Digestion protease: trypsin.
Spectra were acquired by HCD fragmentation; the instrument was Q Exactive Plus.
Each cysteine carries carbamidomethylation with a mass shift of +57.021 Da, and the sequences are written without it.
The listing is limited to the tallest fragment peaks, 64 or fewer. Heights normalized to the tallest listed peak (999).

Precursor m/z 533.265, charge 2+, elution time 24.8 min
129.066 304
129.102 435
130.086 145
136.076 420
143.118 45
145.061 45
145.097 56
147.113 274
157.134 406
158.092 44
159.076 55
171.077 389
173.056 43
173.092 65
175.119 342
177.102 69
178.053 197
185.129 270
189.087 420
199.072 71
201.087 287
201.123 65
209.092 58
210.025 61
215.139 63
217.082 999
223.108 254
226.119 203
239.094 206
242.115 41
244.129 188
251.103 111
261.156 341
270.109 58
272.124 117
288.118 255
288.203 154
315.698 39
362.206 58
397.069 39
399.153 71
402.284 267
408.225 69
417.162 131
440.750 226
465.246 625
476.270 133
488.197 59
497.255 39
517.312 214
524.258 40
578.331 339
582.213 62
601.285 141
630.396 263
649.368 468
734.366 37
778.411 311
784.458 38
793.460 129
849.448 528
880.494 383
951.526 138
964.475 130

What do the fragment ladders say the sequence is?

A precursor at m/z 533.265 with charge 2+ means a neutral mass of 1064.515 Da.

y series read C-terminus first; origin at water plus a proton (19.018):
y1 147.113: +128.095 = K
y2 261.156: +114.043 = N
y3 408.225: +147.069 = F
y4 465.246: +57.021 = G
y5 578.331: +113.085 = L/I
y6 649.368: +71.037 = A
y7 778.411: +129.043 = E
y8 849.448: +71.037 = A
y9 964.475: +115.027 = D
Intact peptide (MH+) less the final y ion: 101.05 = T

b-ion ladder, read starting at the N-terminus, from a single proton (1.007):
b2 217.082: +216.075 = a gap that may be D + T, or E + S (this step gives no order)
b3 288.118: +71.036 = A
b4 417.162: +129.044 = E
b5 488.197: +71.035 = A
b6 601.285: +113.088 = L/I

The match is TDAEAIGFNK (calculated mass 1064.514 Da). The steps do not tell L from I, so the letters chosen there are not shown by the ladders.

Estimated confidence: high
Fragment matches:
ion	m/z
y1-H2O	129.10
y1-NH3	130.09
y1	147.11
internal AE-CO	173.09
a2	189.09
b2-H2O	199.07
internal AE	201.09
b2	217.08
y2-NH3	244.13
y2	261.16
b3-H2O	270.11
internal AEA	272.12
b3	288.12
b4-H2O	399.15
y3	408.23
b4	417.16
y4	465.25
b5	488.20
precursor-H2O^2	524.26
y5	578.33
b6	601.29
y6	649.37
y7	778.41
y8	849.45
y9	964.48
Likely co-fragmented peptide: LASYLDKVR (2+, m/z 532.81): y1 175.12, b2 185.13, y3 402.28, y4 517.31, y5 630.40, y6 793.46, y7 880.49, y8 951.53